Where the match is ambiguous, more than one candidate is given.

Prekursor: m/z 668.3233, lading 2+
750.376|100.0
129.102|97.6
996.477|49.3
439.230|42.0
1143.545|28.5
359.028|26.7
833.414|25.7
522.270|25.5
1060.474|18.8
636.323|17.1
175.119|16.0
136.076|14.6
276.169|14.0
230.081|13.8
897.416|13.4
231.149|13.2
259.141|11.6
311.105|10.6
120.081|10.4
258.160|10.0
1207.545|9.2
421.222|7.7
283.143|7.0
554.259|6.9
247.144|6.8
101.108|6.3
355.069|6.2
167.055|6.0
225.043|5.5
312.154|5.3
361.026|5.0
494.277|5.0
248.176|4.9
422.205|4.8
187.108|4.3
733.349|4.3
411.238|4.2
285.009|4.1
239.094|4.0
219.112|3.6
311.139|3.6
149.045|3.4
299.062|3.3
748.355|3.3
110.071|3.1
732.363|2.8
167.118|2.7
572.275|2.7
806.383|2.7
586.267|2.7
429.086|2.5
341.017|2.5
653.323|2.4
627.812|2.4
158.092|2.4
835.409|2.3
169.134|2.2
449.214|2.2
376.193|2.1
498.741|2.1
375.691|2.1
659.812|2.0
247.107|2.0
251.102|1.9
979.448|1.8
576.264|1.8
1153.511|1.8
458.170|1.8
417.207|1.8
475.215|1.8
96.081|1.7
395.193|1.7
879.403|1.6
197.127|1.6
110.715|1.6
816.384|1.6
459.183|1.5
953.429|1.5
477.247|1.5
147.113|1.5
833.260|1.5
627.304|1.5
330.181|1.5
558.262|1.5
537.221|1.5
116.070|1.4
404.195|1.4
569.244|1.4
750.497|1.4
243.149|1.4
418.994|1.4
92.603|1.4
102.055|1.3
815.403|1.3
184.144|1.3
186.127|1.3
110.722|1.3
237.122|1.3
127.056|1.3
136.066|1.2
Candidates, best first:
* KFYM(ox)PVDYTR - 99%
Modified residues: oxidation on M4
Chemical formula: C62H90N14O17S
Monoisotopic mass: 1334.6329 Da
Precursor error: -0.6 ppm
Bond coverage: 9 of 9
Annotation: {"y6": 750.376, "y8-CH4SO": 996.477, "b3": 439.230, "y9-CH4SO": 1143.545, "y7-CH4SO": 833.414, "b4-CH4SO": 522.270, "b8": 1060.474, "parent-CH4SO 2+": 636.323, "y1": 175.119, "imm. Y": 136.076, "b2": 276.169, "b7": 897.416, "b2-NH3": 259.141, "int YM(ox)": 311.105, "imm. F": 120.081, "b2-H2O": 258.160, "y9": 1207.545, "b3-H2O": 421.222, "int FY-CO": 283.143, "y4": 554.259, "a1": 101.108, "int PVD": 312.154, "a2": 248.176, "b3-NH3": 422.205, "y6-NH3": 733.349, "a3": 411.238, "int FY": 311.139, "y6-H2O": 732.363, "b4": 586.267, "y5": 653.323, "y1-NH3": 158.092, "int PV-CO": 169.134, "b7 2+": 449.214, "y6 2+": 375.691, "parent-NH3 2+": 659.812, "int PVDYT": 576.264, "int FYM(ox)": 458.170, "int PVDY": 475.215, "b7-H2O": 879.403, "int PV": 197.127, "y4-NH3": 537.221, "b4-NH3": 569.244}

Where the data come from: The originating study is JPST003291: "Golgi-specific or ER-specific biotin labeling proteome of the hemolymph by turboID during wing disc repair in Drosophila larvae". The sample derives from Drosophila melanogaster. Sample conditions: material: larval hemolymph; genotype: fat body Mgat2-V5-TurboID (Golgi-targeted); treatment: wing disc ablation. The digest was prepared with trypsin. For these measurements the instrument was Q Exactive and fragmentation was done by HCD.